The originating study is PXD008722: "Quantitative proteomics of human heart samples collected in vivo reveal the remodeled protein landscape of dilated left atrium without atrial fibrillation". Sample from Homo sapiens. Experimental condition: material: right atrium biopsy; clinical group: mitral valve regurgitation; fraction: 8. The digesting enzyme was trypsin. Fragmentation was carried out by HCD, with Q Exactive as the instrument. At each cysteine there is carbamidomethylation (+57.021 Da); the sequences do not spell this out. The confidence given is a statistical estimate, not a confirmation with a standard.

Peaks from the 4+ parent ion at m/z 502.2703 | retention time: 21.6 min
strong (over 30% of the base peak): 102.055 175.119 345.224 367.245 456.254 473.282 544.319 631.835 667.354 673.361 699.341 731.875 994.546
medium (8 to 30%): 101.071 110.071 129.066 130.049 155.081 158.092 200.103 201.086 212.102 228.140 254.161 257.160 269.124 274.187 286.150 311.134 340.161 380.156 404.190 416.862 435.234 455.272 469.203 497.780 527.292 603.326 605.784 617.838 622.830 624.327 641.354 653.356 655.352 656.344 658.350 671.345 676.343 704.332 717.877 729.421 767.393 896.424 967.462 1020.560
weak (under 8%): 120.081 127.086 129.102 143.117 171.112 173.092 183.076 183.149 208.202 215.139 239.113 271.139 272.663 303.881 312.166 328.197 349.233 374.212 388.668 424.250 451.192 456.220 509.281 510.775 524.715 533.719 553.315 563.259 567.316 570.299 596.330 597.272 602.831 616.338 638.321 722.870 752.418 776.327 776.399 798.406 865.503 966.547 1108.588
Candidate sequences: {"RPIPCKLEPGGGAEAQAVR": "99%"}
Mods: only the fixed ones
Chemical formula: C85H144N28O26S
Calculated monoisotopic mass: 2005.0527 Da
Bonds covered: 14 of 18
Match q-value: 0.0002
Taxon: Homo sapiens
Precursor neutral mass: 2005.052 Da
Residues whose order the peaks leave open: R1-P2, P4-C5, P9-G11
Annotation:
immonium Q	101.071
immonium E	102.055
internal-PG-CO	127.086
internal-GA	129.066
internal-AV-CO	143.117
internal-PG	155.081
y1-NH3	158.092
internal-AV	171.112
internal-AE-CO	173.092
y1	175.119
internal-AE-H2O	183.076
internal-AQ	200.103
internal-AE	201.086
internal-PGG	212.102
b2	254.161
y2-NH3	257.160
internal-PGGG	269.124
internal-AQA	271.139
y5++	272.663
y2	274.187
y3-NH3	328.197
internal-PGGGA	340.161
y3	345.224
b3-H2O	349.233
b3	367.245
b7-H2O++	424.250
y4-H2O	455.272
y4-NH3	456.254
internal-PGGGAE	469.203
y4	473.282
b8++	497.780
y5-NH3	527.292
y5	544.319
a5	596.330
b11++	603.326
b12-H2O++	622.830
b5	624.327
b12++	631.835
y6-H2O	655.352
b13-H2O++	658.350
b13++	667.354
y6	673.361
b14-H2O++	722.870
b14++	731.875
b6	752.418
b15++	767.393
b7	865.503
a8	966.547
b8	994.546
Likely also present: ERGLGGEVPGSHQGPDPYR (4+), giving b2 286.150, y3 435.234, b6 570.299, b7 699.341, y6 704.332, b8 798.406